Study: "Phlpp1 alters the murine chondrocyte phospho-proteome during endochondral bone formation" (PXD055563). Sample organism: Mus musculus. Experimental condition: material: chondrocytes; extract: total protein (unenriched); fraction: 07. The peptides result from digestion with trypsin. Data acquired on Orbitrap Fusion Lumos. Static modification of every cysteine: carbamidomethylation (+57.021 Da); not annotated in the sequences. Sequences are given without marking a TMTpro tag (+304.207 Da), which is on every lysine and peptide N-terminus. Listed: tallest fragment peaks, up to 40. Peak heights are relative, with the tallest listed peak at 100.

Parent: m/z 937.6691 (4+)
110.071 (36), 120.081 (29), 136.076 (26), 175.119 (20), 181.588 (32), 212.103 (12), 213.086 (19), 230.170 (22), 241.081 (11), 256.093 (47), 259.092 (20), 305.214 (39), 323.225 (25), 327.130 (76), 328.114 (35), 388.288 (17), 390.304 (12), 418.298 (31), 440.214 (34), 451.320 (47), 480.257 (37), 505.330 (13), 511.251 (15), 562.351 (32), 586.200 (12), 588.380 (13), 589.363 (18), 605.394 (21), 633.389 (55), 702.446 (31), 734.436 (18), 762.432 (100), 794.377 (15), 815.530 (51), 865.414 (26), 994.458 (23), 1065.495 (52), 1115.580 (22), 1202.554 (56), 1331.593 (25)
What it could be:
#1 LSGAEPDDEEYQEFEEMLEHAEAAQDFASR: 90%
Modified residues: only the fixed ones
Elemental formula: C154[13C]7H236N38[15N]2O61S
Precursor mass error: -0.5 ppm
Cleavages seen: 13 of 29
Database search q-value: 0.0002
Protein match: Vacuole membrane protein 1 (Vmp1, Q99KU0)
Protein positions: 214-243
Protein's organism: Mus musculus
Residues the ladder does not order: P6-L18, A24-D26, F27-S29
Annotation:
110.071 36 imm H
120.081 29 imm F
136.076 26 imm Y
175.119 20 y1
181.588 32 unassigned
212.103 12 unassigned
213.086 19 internal PD
230.170 22 unassigned
241.081 11 internal EE-H2O
256.093 47 unassigned
259.092 20 internal EE
305.214 39 whole tag
323.225 25 unassigned
327.130 76 unassigned
328.114 35 internal PDD
388.288 17 unassigned
390.304 12 a1
418.298 31 b1
440.214 34 unassigned
451.320 47 unassigned
480.257 37 y4
505.330 13 b2
511.251 15 unassigned
562.351 32 b3
586.200 12 internal PDDEE
588.380 13 unassigned
589.363 18 unassigned
605.394 21 a4
633.389 55 b4
702.446 31 unassigned
734.436 18 a5
762.432 100 b5
794.377 15 y7
815.530 51 unassigned
865.414 26 y8
994.458 23 y9
1065.495 52 y10
1115.580 22 unassigned
1202.554 56 y11
1331.593 25 y12